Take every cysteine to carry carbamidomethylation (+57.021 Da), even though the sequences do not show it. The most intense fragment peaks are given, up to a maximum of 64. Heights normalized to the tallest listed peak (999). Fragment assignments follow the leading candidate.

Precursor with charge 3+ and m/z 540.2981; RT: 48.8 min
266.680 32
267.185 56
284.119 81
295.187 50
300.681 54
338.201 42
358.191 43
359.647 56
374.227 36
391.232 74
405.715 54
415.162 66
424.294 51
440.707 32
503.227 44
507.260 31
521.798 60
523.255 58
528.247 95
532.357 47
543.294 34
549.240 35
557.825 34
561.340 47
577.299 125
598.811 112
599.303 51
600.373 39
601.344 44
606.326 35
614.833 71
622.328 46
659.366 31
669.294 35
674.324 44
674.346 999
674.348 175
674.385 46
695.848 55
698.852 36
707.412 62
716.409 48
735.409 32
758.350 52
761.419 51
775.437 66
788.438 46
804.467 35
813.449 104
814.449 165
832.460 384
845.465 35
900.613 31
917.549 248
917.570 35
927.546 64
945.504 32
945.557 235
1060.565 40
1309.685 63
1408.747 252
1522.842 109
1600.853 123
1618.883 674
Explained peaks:
1618.883  p
832.460  b9
1408.747  y14
917.549  a10
945.557  b10
674.348  y6
814.449  b9-H2O
577.299  y5
598.811  y12++
528.247  int(PADMI)
284.119  int(PAD)
391.232  y3
614.833  b13++
415.162  int(PADM)
775.437  b8
927.546  b10-H2O
1309.685  y13
521.798  b11++
761.419  y15++
674.385  b7
804.467  a9
945.504  y9
Call: PLVLHGGTGIPADMIK
Conf.: 0.99
Modifications: none | Calculated monoisotopic mass: 1617.8912 Da | Precursor mass error: -11.6 ppm | Explained intensity: 52% | Backbone bonds with an ion: 10 of 15 | Measured neutral mass: 1617.872 Da

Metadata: Proteins were digested with trypsin.